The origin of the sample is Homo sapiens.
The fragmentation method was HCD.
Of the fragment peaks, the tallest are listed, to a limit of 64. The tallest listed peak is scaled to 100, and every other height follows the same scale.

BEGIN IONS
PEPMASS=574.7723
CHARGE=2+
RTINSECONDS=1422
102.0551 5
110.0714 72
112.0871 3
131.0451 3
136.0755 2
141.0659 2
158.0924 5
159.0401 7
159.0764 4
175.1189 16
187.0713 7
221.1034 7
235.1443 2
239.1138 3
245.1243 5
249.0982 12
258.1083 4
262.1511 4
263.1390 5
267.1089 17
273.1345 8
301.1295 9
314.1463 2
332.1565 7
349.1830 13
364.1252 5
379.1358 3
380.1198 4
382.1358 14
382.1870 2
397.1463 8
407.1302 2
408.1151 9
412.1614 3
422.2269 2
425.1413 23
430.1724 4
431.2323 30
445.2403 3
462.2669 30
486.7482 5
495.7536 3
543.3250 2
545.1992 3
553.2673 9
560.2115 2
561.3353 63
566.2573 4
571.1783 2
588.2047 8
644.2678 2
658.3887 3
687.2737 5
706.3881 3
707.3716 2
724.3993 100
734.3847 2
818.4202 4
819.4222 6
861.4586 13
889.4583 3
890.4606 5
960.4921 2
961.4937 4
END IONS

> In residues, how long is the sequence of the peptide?
The peptide has 9 residues.

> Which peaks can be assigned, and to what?
102.0551 = imm. E; 110.0714 = imm. H; 112.0871 = imm. R-NH3; 131.0451 = a(1); 136.0755 = imm. Y; 158.0924 = y(1)-NH3; 159.0401 = b(1); 175.1189 = y(1); 235.1443 = YV-CO internal; 239.1138 = EH-CO internal; 245.1243 = y(2)-NH3; 249.0982 = EH-H2O internal; 262.1511 = y(2); 263.1390 = YV internal; 267.1089 = EH internal; 273.1345 = HY-CO internal; 301.1295 = HY internal; 332.1565 = y(3)-NH3; 349.1830 = y(3); 397.1463 = a(3); 407.1302 = b(3)-H2O; 412.1614 = EHY-H2O internal; 422.2269 = y(7)-H2O^2; 425.1413 = b(3); 430.1724 = EHY internal; 431.2323 = y(7)^2; 445.2403 = y(4)-NH3; 462.2669 = y(4); 486.7482 = y(8)-H2O^2; 495.7536 = y(8)^2; 543.3250 = y(5)-H2O; 560.2115 = a(4); 561.3353 = y(5); 566.2573 = prec-NH3^2; 588.2047 = b(4); 687.2737 = b(5); 706.3881 = y(6)-H2O; 707.3716 = y(6)-NH3; 724.3993 = y(6); 861.4586 = y(7)

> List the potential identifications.
1. [Carbamyl]-DEHYVLSSR [99%]
Looks chimeric with: GEAAC[Carbamidomethyl]QELLR/2 at m/z 573.78, with 187.0713 = b(2); 258.1083 = b(3); 658.3887 = y(5); 818.4202 = y(6); 889.4583 = y(7); 960.4921 = y(8)